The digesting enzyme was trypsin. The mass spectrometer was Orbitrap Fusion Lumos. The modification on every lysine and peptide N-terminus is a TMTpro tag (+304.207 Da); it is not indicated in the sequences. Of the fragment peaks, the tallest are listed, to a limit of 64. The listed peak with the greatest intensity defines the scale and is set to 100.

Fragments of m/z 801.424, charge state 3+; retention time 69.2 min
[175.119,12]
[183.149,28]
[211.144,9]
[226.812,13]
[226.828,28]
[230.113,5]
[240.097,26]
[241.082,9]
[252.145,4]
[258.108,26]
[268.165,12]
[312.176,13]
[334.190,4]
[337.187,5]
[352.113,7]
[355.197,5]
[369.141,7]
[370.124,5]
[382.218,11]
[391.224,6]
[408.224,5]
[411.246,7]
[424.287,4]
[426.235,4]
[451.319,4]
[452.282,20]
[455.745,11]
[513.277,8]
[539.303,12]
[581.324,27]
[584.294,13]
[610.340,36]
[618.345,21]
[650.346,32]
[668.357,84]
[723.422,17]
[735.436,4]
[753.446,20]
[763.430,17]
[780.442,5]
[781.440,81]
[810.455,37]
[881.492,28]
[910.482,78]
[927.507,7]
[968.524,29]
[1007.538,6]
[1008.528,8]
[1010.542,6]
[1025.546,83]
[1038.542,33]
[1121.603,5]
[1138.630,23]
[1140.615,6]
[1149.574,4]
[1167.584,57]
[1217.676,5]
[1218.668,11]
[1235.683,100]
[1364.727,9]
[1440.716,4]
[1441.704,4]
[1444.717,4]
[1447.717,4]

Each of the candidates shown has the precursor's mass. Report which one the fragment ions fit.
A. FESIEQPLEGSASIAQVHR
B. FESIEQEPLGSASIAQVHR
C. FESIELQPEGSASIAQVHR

B
b and y ions that find a matching peak: 18 for A, 22 for B and 16 for C.

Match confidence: 99%
Interpreted peaks: 175.119 (y1); 183.149 (internal PL-CO); 211.144 (internal PL); 230.113 (internal EQ-CO); 240.097 (internal EQ-H2O); 258.108 (internal EQ); 268.165 (internal PLG); 312.176 (y2); 355.197 (internal PLGS); 411.246 (y3); 424.287 (a1); 426.235 (internal PLGSA); 452.282 (b1); 513.277 (y10++); 539.303 (y4); 581.324 (b2); 610.340 (y5); 618.345 (y12++); 650.346 (b3-H2O); 668.357 (b3); 723.422 (y6); 753.446 (a4); 763.430 (b4-H2O); 781.440 (b4); 810.455 (y7); 881.492 (y8); 910.482 (b5); 968.524 (y9); 1007.538 (y10-H2O); 1008.528 (y10-NH3); 1010.542 (a6); 1025.546 (y10); 1038.542 (b6); 1121.603 (y11-NH3); 1138.630 (y11); 1149.574 (b7-H2O); 1167.584 (b7); 1217.676 (y12-H2O); 1235.683 (y12); 1364.727 (y13)